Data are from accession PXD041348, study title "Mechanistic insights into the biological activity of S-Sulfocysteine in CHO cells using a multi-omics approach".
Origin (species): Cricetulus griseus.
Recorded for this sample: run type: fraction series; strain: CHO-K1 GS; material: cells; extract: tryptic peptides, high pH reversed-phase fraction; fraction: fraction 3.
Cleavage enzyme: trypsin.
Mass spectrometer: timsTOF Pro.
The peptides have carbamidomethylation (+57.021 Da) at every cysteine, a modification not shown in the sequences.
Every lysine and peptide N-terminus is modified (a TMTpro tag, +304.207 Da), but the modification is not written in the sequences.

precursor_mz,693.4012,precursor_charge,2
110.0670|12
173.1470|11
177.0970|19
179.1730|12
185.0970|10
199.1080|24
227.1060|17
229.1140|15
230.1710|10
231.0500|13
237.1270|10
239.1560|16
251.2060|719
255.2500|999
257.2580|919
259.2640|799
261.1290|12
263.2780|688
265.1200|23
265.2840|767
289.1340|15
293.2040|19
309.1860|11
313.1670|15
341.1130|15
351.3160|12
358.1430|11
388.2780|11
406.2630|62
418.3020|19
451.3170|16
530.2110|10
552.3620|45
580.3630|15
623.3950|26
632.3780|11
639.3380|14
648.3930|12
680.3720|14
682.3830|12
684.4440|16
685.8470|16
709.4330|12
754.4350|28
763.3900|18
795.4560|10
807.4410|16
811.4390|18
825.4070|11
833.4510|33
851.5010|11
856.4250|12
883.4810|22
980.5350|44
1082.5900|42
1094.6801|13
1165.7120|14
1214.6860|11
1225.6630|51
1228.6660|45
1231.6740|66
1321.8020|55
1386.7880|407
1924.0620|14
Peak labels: 451.3170 (y1 +K), 552.3620 (y2 +T), 623.3950 (y3 +A), 754.4350 (y4 +M), 883.4810 (y5 +E), 980.5350 (y6 +P), 406.2630 (b1 +T), 763.3900 (b4 +PEM)
Peptide call: TPEMATK [0.90]
PTMs: only the fixed ones
Monoisotopic mass: 1384.7881 Da
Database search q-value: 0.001
Residues the ladder does not order: none